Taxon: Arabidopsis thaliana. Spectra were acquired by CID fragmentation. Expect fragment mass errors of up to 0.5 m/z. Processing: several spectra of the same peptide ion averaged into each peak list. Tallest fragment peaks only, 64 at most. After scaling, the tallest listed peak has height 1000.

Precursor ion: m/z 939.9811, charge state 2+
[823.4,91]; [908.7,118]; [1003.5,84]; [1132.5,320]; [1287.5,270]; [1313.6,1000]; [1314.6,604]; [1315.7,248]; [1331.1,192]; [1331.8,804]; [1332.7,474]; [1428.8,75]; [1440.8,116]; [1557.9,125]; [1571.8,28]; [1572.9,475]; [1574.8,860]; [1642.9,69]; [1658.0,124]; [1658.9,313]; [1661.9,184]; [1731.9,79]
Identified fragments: 1331.8 (y8) | 1428.8 (b9) | 1313.6 (b8-H2O) | 1314.6 (b8-H2O isotope) | 1332.7 (y8 isotope)
Best candidate: [iTRAQ8plex]-NEYC[Carbamidomethyl]MEVTPK[iTRAQ8plex]
Probability: 60%
Close rivals: another sequence or form, 40%